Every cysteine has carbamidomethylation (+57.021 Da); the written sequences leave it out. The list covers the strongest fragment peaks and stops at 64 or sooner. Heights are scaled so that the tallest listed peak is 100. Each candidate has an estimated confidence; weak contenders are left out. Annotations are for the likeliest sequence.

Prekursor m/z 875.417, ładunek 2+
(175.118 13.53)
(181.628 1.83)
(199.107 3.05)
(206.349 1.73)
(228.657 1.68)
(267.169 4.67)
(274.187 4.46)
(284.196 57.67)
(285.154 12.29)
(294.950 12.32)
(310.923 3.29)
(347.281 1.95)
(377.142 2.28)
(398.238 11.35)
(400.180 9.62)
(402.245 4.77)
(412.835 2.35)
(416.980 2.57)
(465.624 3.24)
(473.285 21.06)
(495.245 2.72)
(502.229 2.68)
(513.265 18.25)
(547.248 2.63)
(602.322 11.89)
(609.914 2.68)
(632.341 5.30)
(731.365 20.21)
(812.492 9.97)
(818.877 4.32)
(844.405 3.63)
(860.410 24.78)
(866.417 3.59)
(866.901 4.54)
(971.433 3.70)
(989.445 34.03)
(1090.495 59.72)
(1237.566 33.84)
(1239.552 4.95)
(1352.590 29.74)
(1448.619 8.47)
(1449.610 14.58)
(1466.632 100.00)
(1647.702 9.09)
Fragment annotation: {"175.118": "y(1)", "274.187": "y(2)", "402.245": "y(3)", "473.285": "y(4)", "602.322": "y(5)", "731.365": "y(6)", "860.410": "y(7)", "989.445": "y(8)", "1090.495": "y(9)", "1237.566": "y(10)", "1352.590": "y(11)", "1466.632": "y(12)", "284.196": "b(2)", "398.238": "b(3)", "513.265": "b(4)", "971.433": "y(8)-H2O", "1448.619": "y(12)-H2O", "1449.610": "y(12)-NH3", "267.169": "b(2)-NH3", "866.417": "precursor-H2O++", "866.901": "precursor-NH3++", "377.142": "internal NDF"}
Sequence: [+42.0106]-IKNDFTEEEEAQVR
Match confidence: 0.65
Other contenders: IK[+42.0106]NDFTEEEEAQVR, 0.35
From protein: S-phase kinase-associated protein 1 (SKP1, P63208); Location: 141-154; Species: Homo sapiens

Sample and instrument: Derived from Homo sapiens. Recorded for this sample: run type: fraction series; strain: Jurkat; material: cell lysate; extract: ubiquitinated peptides (COFRADIC enrichment); method: Q Exactive. The fragments were produced by HCD.